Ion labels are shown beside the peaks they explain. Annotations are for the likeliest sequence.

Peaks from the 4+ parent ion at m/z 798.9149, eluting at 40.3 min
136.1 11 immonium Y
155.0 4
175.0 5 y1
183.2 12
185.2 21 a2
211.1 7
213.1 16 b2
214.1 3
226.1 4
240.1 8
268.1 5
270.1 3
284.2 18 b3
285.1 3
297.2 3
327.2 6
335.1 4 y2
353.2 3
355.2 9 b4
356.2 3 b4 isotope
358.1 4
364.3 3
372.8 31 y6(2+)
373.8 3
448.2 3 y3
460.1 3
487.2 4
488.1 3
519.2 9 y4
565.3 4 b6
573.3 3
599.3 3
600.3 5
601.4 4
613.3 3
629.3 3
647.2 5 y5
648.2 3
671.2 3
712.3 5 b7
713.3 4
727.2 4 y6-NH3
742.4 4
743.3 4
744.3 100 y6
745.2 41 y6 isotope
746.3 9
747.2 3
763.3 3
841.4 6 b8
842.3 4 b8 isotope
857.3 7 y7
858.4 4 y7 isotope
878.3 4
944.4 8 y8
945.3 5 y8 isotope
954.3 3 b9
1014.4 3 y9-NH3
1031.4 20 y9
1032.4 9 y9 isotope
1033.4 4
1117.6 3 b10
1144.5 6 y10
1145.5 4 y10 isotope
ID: LVAAPLFELYDNSQGYGPIISSLPQALC[Carbamidomethyl]R - firm, 99%
Calculated mass: 3191.6325 Da
Mass error: -0.6 ppm
Matched intensity: 72%
Backbone bonds with an ion: 18 of 28
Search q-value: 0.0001
Source protein: Cleavage and polyadenylation specificity factor subunit 5 (Cpsf5, Q0E8G6)
Protein's organism: Drosophila melanogaster
Precursor neutral mass: 3191.630 Da

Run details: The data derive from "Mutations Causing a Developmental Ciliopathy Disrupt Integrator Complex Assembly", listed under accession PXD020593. Species in the dataset: Drosophila melanogaster and Homo sapiens. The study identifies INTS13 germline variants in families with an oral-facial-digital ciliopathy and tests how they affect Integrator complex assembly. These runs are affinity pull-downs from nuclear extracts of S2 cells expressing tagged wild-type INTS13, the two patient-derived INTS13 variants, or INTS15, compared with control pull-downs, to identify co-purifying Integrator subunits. The sample: strain: S2. The digesting enzyme was trypsin. Instrument | Orbitrap Fusion. Expect fragment mass errors of up to 0.5 m/z.